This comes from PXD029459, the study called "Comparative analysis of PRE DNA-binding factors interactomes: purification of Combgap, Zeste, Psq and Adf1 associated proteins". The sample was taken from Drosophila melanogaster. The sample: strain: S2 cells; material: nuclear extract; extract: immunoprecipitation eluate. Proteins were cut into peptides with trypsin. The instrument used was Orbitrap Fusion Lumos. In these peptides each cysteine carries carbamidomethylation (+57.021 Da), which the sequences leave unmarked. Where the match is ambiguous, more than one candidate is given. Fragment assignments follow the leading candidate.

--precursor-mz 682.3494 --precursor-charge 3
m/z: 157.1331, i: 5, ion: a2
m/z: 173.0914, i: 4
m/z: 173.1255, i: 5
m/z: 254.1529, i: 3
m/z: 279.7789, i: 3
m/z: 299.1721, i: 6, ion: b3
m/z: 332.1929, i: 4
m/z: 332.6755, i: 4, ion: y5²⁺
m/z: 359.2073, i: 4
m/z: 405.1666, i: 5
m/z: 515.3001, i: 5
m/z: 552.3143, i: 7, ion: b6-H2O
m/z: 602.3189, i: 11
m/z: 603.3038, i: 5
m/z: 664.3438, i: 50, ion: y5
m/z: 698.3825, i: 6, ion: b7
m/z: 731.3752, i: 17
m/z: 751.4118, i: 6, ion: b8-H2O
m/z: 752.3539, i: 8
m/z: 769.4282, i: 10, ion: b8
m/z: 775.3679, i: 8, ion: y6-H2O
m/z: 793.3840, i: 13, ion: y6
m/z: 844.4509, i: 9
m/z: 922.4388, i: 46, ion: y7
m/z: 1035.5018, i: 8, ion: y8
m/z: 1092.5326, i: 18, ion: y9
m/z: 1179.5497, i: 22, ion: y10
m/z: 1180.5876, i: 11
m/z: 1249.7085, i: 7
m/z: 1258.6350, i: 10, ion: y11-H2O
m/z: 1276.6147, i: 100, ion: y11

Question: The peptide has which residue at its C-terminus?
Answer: Lysine [K].

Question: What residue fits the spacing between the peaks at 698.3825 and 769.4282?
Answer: Observed difference: 71.0457. Matching residue: alanine (A). Residue mass: 71.0371.

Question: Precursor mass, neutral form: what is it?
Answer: Result 2044.026 Da; calc: (m/z − 1.00728) × 3.

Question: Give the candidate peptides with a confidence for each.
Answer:
1) ALNASIQAPSGLEEPCFLK (99%)

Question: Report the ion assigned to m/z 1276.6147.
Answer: It is y11 at m/z 1276.6147: the last 11 residues (PSGLEEPCFLK), charge 1+.

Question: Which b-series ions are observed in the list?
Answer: b3, b7 and b8.

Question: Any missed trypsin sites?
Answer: Count: 0.